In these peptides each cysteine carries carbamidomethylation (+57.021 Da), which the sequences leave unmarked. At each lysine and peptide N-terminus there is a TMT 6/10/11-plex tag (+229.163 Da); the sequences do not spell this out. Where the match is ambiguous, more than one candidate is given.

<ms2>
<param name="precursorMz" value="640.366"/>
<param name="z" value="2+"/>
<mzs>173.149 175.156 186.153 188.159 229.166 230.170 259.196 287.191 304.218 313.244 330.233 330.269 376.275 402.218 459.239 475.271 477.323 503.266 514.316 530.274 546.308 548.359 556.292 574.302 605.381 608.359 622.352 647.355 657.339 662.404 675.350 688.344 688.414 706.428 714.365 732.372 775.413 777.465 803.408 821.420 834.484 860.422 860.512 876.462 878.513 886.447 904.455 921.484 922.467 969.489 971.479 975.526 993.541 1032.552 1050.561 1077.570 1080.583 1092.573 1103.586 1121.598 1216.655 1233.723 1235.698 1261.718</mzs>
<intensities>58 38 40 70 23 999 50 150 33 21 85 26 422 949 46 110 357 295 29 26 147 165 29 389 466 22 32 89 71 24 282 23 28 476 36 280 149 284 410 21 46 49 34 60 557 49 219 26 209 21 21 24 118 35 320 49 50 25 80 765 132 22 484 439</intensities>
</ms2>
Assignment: GDTATGATK
Match probability: 0.99
PTMs: only the fixed ones
Share of listed intensity explained: 69%
Protein match: Elongation factor P (efp, P64038)
Position in protein: 142-150
Organism: Staphylococcus aureus
Measured neutral mass: 1278.717 Da
Order taken from the database: none
Fragment assignments: 230.170 [intact tag] | 259.196 [a1] | 287.191 [b1] | 376.275 [y1] | 402.218 [b2] | 475.271 [a3] | 477.323 [y2] | 503.266 [b3] | 546.308 [a4] | 548.359 [y3] | 556.292 [b4-H2O] | 574.302 [b4] | 605.381 [y4] | 647.355 [a5] | 657.339 [b5-H2O] | 675.350 [b5] | 688.414 [y5-H2O] | 706.428 [y5] | 714.365 [b6-H2O] | 732.372 [b6] | 775.413 [a7] | 777.465 [y6] | 803.408 [b7] | 876.462 [a8] | 878.513 [y7] | 886.447 [b8-H2O] | 904.455 [b8] | 975.526 [y8-H2O] | 993.541 [y8]

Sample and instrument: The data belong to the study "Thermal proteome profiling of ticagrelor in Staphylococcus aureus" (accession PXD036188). Sample species: Staphylococcus aureus. The sample: tmt mix: ticagrelor doses and temperatures (2D thermal proteome profiling). Proteins were cut into peptides with trypsin. Acquired on Q Exactive.